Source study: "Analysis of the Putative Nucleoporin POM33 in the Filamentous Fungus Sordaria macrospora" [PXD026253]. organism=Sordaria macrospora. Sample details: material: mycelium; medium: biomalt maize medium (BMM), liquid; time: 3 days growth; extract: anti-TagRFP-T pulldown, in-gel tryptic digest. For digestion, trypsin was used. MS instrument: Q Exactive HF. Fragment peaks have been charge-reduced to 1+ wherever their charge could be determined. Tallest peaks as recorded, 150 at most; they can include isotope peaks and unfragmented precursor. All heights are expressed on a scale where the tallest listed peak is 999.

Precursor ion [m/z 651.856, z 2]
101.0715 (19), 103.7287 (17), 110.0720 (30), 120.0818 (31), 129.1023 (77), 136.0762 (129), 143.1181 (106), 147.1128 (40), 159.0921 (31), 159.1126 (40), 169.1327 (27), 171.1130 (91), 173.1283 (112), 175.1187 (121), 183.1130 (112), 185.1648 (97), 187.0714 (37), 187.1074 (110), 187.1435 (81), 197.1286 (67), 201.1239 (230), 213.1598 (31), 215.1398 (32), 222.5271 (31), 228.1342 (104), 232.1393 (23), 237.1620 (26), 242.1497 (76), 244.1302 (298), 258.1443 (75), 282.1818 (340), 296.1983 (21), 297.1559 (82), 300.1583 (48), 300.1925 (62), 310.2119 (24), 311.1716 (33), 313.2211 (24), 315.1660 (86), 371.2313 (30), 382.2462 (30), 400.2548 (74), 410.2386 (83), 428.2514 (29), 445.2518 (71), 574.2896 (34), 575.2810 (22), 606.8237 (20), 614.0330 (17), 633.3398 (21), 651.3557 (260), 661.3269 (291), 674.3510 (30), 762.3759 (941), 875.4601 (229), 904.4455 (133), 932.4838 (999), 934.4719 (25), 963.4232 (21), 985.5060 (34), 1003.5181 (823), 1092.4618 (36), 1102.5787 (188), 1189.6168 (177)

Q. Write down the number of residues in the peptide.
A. Length: 13 residues.

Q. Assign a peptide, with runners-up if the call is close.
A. ISVAGITSENVGR (high, 99%)

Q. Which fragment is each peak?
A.
| m/z | ion |
|---|---|
| 175.1187 | y1 |
| 232.1393 | y2 |
| 445.2518 | y4 |
| 574.2896 | y5 |
| 661.3269 | y6 |
| 762.3759 | y7 |
| 875.4601 | y8 |
| 932.4838 | y9 |
| 1003.5181 | y10 |
| 1102.5787 | y11 |
| 1189.6168 | y12 |
| 201.1239 | b2 |
| 300.1925 | b3 |
| 371.2313 | b4 |
| 428.2514 | b5 |
| 985.5060 | y10-H2O |
| 183.1130 | b2-H2O |
| 282.1818 | b3-H2O |
| 410.2386 | b5-H2O |
| 173.1283 | a2 |
| 400.2548 | a5 |
| 143.1181 | int. VA-CO |
| 159.1126 | int. SV-CO |
| 171.1130 | int. VA |
| 187.1074 | int. SV |
| 187.1435 | int. IT-CO |
| 197.1286 | int. IT-H2O |
| 215.1398 | int. IT |
| 228.1342 | int. VAG |
| 242.1497 | int. AGI |
| 258.1443 | int. SVA |
| 315.1660 | int. SVAG |

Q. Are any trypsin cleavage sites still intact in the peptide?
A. No.

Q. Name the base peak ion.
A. Identity of m/z 932.4838: y9 - the last 9 residues (GITSENVGR), charge 1+.